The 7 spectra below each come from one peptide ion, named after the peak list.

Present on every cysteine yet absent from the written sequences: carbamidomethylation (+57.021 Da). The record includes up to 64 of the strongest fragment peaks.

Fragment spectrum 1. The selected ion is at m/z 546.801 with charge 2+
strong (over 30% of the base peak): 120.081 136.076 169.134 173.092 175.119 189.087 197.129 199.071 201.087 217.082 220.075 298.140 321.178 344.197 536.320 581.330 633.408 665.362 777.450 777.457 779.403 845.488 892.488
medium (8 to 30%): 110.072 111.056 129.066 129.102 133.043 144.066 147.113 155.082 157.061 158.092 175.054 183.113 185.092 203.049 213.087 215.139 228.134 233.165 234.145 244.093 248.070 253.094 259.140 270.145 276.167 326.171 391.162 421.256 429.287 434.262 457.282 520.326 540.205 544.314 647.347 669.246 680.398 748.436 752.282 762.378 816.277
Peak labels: 147.11: y1 +K, 234.15: y2 +S, 321.18: y3 +S, 434.26: y4 +I, 581.33: y5 +F, 680.40: y6 +V, 777.45: y7 +P, 217.08: b2 +DT, 129.10: y1-H2O, 199.07: b2-H2O, 298.14: b3-H2O, 189.09: a2, 344.20: internal PVF, 457.28: internal PVFI, 544.31: internal PVFIS, 120.08: imm. F
Proposed sequence: DTVPVFISSK [0.99]
Modifications: none

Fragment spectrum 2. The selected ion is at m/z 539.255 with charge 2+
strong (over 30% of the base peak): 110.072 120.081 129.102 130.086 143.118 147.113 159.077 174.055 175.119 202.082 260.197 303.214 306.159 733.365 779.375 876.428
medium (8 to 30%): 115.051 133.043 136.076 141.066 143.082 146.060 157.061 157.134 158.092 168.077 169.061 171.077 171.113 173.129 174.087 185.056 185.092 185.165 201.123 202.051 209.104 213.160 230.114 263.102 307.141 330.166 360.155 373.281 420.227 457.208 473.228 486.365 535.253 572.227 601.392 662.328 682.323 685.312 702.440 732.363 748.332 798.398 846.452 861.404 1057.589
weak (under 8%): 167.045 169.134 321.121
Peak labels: 147.11: y1 +K, 307.14: y2 +C, 420.23: y3 +L, 535.25: y4 +D, 682.32: y5 +F, 779.38: y6 +P, 876.43: y7 +P, 202.08: b2 +SN, 129.10: y1-H2O, 130.09: y1-NH3, 185.06: b2-NH3, 174.09: a2, 360.16: internal PFD, 457.21: internal PPFD, 120.08: imm. F, 133.04: imm. C(cam)
Proposed sequence: SNPPFDLCK [0.99]
Modifications: only the fixed ones

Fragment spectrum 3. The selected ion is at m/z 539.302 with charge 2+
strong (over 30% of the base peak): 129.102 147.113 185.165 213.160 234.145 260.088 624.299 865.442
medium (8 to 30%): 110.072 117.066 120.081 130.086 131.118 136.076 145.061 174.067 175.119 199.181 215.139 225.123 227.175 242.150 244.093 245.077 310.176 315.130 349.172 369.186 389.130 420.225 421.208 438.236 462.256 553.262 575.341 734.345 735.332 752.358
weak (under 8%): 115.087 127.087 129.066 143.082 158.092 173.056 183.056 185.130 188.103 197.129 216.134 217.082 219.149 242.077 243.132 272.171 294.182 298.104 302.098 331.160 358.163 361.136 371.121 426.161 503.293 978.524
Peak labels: 147.11: y1 +K, 310.18: y2 +Y, 438.24: y3 +Q, 553.26: y4 +D, 624.30: y5 +A, 752.36: y6 +Q, 865.44: y7 +L, 978.52: y8 +L, 213.16: b2 +VL, 129.10: y1-H2O, 130.09: y1-NH3, 420.23: y3-H2O, 421.21: y3-NH3, 734.35: y6-H2O, 735.33: y6-NH3, 185.17: a2, 199.18: internal LL-CO, 227.18: internal LL, 242.15: internal LQ, 244.09: internal DQ, 315.13: internal QAD, 136.08: imm. Y
Proposed sequence: VLLQADQYK [0.99]
Modifications: none

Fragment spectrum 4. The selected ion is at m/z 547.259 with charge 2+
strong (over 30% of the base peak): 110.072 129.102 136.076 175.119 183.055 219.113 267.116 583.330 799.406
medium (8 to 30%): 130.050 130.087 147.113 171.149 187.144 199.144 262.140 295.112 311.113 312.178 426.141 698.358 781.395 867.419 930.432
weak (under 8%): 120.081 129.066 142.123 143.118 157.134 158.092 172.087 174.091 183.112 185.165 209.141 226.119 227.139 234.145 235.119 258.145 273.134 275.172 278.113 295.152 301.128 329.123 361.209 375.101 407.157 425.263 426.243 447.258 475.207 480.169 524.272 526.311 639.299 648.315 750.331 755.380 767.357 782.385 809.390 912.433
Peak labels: 175.12: y1 +R, 312.18: y2 +H, 425.26: y3 +L, 526.31: y4 +T, 583.33: y5 +G, 698.36: y6 +D, 799.41: y7 +T, 295.11: b2 +YM, 158.09: y1-NH3, 295.15: y2-NH3, 781.40: y7-H2O, 782.39: y7-NH3, 912.43: y8-H2O, 267.12: a2, 110.07: imm. H, 136.08: imm. Y
Proposed sequence: YMTDGTLHR [0.99]
Modifications: none

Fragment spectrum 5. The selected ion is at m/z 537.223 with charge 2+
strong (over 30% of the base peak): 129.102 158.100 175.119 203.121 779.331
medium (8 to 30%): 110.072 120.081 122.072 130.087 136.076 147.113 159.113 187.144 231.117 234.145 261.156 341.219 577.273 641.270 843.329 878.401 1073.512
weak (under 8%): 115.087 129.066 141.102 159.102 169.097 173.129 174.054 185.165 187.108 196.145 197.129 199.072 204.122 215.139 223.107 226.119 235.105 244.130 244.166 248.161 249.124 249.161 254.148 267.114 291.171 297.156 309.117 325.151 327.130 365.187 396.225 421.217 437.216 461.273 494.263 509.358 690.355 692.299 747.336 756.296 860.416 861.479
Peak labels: 175.12: y1 +R, 437.22: y3 +FD, 641.27: y5 +GM[+15.9949], 756.30: y6 +D, 843.33: y7 +S, 231.12: b2 +MV, 577.27: y5-CH4SO, 692.30: y6-CH4SO, 779.33: y7-CH4SO, 878.40: y8-CH4SO, 203.12: a2, 120.08: imm. F, 204.12: a2 iso1
Proposed sequence: MVSDGM[+15.9949]FDR [0.99]
Modifications: oxidation on M6

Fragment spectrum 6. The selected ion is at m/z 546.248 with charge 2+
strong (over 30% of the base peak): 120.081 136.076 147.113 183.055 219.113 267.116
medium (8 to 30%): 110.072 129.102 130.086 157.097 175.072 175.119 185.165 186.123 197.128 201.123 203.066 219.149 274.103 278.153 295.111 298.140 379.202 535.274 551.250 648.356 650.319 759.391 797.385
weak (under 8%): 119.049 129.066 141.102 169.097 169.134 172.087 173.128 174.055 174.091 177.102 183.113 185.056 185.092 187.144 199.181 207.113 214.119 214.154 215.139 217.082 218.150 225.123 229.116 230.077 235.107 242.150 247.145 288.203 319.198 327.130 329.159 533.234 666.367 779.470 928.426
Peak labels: 147.11: y1 +K, 278.15: y2 +M, 379.20: y3 +T, 551.25: y5 +GD, 650.32: y6 +V, 797.39: y7 +F, 928.43: y8 +M, 295.11: b2 +YM, 129.10: y1-H2O, 130.09: y1-NH3, 533.23: y5-H2O, 267.12: a2, 274.10: internal GDT, 120.08: imm. F, 136.08: imm. Y
Proposed sequence: YMFVGDTMK [0.99]
Modifications: none

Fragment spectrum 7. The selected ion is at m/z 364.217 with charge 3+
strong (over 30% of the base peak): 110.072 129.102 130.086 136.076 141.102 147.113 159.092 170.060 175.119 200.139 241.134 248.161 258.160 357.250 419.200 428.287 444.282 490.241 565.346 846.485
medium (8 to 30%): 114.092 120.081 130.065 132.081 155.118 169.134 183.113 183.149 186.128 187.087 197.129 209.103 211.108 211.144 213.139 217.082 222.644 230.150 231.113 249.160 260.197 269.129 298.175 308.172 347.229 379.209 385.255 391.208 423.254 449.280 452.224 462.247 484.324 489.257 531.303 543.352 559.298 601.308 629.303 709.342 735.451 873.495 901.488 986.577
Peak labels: 147.11: y1 +K, 260.20: y2 +L, 357.25: y3 +P, 428.29: y4 +A, 565.35: y5 +H, 735.45: y7 +GL, 129.10: y1-H2O, 130.09: y1-NH3, 846.49: y8-NH3, 211.11: b2-NH3, 200.14: a2, 308.17: internal GLH, 379.21: internal GLHA, 110.07: imm. H
Proposed sequence: NIQGLHAPLK [0.99]
Modifications: none

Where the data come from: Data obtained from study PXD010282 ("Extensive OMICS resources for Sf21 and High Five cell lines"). Species listed for the study: Spodoptera frugiperda and Trichoplusia ni. The sample: strain: Sf21; material: cells; extract: tryptic peptides, high pH reversed-phase prefractionated; method: MaxQuant Andromeda peak list, HCD FTMS. The peptides come from proteins digested with trypsin. The software merged each recognised isotope cluster into one peak at charge 1.